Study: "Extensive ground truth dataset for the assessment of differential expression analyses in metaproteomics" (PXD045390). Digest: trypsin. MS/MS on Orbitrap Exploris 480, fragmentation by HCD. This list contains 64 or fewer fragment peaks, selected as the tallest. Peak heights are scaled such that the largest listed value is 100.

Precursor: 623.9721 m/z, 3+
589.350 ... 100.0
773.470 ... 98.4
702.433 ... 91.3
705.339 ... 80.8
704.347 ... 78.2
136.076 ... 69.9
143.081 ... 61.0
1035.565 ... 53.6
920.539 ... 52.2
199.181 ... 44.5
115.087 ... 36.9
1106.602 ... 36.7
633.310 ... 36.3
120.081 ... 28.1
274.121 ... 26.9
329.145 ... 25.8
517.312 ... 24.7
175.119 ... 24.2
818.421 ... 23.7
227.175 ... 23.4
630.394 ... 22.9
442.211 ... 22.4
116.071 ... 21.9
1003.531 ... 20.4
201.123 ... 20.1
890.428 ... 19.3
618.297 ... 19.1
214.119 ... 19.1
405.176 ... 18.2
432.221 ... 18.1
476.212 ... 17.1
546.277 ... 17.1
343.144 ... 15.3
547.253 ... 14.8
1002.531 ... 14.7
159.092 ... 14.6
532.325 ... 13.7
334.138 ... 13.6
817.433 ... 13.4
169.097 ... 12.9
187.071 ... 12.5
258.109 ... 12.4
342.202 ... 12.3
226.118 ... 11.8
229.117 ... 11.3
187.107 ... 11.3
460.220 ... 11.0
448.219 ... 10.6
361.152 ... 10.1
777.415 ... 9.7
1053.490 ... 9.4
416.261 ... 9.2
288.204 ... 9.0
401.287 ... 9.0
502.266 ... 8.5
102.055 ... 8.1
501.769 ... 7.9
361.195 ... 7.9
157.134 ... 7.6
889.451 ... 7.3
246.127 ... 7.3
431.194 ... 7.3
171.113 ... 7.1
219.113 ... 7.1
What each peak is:
imm E 102.055
imm F 120.081
imm Y 136.076
imm W 159.092
y1 175.119
b2 201.123
internal GFE 334.138
y2 361.195
y4 546.277
parent-NH3^3+ 618.297
y5 633.310
y6 704.347
y7 817.433
b8 890.428
b9 1053.490
Possible peptides:
1) LSGFEIENYLASGQWR (prob. 0.99)
Modified residues: none
Chemical formula: C85H124N22O26
Theoretical neutral mass: 1868.9057 Da
Error: -6.0 ppm
Backbone bonds with an ion: 8 of 15
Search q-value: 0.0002
Observed mass: 1868.894 Da
Probable second peptide in the scan: AAADFALGMLLR (2+), giving b2 143.081, b3 214.119, y2 288.204, b4 329.145, y3 401.287, b5 476.212, y4 532.325, b6 547.253, y5 589.350, y6 702.433, y7 773.470, y8 920.539, y9 1035.565, y10 1106.602